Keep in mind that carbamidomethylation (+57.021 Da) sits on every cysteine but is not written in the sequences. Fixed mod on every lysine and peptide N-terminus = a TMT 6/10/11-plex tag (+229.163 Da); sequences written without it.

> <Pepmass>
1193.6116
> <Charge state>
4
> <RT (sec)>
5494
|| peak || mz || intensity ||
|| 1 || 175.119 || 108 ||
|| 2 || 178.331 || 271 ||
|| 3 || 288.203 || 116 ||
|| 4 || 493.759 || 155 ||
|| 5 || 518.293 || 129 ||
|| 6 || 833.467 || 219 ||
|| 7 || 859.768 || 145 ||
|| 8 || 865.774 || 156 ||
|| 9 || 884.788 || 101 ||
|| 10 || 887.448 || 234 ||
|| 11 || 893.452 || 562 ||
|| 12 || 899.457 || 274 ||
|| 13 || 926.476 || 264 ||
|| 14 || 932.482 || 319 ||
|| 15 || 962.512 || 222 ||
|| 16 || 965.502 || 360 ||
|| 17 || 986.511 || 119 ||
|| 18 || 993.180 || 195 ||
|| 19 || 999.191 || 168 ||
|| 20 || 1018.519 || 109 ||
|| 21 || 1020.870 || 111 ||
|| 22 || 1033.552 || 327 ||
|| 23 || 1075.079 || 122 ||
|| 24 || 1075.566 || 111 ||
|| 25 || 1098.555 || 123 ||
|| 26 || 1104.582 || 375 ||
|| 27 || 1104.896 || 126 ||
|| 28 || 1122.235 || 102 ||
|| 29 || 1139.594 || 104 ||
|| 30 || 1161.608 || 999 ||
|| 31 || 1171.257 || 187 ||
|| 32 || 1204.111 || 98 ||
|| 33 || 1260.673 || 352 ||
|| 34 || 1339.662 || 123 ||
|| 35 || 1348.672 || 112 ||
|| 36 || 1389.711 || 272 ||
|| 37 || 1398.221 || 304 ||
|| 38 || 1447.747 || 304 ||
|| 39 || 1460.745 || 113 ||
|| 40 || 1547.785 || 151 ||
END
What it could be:
* NREELDKYWSQQIEESTTVVTTQSAEVGAAETTLTELR | near certain
Mods: only the fixed ones
Chemical formula: C199[13C]8H334N52[15N]2O74
Share of listed intensity explained: 74%
Cleavages seen: 22 of 37
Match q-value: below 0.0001
Source protein: Keratin, type I cytoskeletal 18 (KRT18, P05783)
Protein's organism: Homo sapiens
Residues whose order the peaks leave open: N1-D6, K7-Q12, S16-T17, T22-Q23, T32-L34, T35-E36
Fragment assignments: 175.119 = y1+; 288.203 = y2+; 493.759 = b6++; 518.293 = y4+; 833.467 = y7+; 865.774 = b17+++; 899.457 = b18+++; 932.482 = b19+++; 962.512 = y8+; 965.502 = b20+++; 986.511 = b6+; 999.191 = b21+++; 1018.519 = b12++; 1033.552 = y9+; 1075.079 = b13++; 1075.566 = b23+++; 1104.582 = y10+; 1139.594 = b14++; 1161.608 = y11+; 1171.257 = b26+++; 1204.111 = b15++; 1260.673 = y12+; 1339.662 = b18-H2O++; 1348.672 = b18++; 1389.711 = y13+; 1398.221 = b19++; 1447.747 = b20++; 1460.745 = y14+; 1547.785 = y15+

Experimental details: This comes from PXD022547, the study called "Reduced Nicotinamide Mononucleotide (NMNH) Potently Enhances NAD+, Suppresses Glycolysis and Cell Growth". The sample under study is from Homo sapiens. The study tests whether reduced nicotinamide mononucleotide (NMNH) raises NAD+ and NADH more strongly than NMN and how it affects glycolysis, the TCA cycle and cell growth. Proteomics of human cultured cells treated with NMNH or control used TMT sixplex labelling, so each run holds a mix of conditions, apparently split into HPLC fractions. Sample conditions: material: cultured cells. Digestion enzyme: trypsin. Fragmentation by HCD; spectra measured on Orbitrap Fusion Lumos.